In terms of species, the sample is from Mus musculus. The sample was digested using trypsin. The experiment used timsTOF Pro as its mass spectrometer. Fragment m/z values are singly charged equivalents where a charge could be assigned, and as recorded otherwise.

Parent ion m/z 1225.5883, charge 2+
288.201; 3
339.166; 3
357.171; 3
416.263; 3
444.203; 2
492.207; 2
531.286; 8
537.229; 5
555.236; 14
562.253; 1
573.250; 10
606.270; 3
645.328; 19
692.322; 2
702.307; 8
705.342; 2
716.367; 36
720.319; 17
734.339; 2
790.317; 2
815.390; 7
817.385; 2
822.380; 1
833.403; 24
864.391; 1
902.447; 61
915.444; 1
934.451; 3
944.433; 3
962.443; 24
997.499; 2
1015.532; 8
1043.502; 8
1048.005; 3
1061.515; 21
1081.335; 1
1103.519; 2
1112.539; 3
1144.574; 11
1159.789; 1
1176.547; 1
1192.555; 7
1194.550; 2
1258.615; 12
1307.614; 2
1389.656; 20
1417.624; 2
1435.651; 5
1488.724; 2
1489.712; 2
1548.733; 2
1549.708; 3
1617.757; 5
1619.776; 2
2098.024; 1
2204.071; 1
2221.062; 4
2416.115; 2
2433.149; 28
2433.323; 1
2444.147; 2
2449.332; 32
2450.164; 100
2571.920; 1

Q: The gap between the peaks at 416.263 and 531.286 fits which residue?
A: The peaks are 115.023 apart, matching aspartate (D) with residue mass 115.027.

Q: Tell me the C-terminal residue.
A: That is arginine (R).

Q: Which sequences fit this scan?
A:
1. EVQSEFIEVMNEIWANDQIR	99%

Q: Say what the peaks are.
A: 288.201: y2, 339.166: b3-H2O, 416.263: y3, 444.203: b4, 492.207: int QSEF, 531.286: y4, 555.236: b5-H2O, 573.250: b5, 645.328: y5, 692.322: a6, 702.307: b6-H2O, 716.367: y6, 720.319: b6, 815.390: b7-H2O, 833.403: b7, 902.447: y7, 934.451: a8, 944.433: b8-H2O, 962.443: b8, 1015.532: y8, 1043.502: b9-H2O, 1061.515: b9, 1144.574: y9, 1192.555: b10, 1258.615: y10, 1389.656: y11, 1417.624: b12-H2O, 1435.651: b12, 1488.724: y12, 1548.733: b13, 1617.757: y13, 2450.164: parent

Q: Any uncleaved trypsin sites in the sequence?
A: None were missed.

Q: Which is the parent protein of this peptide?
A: Trifunctional enzyme subunit alpha, mitochondrial (Hadha, Q8BMS1), residues 67 to 86.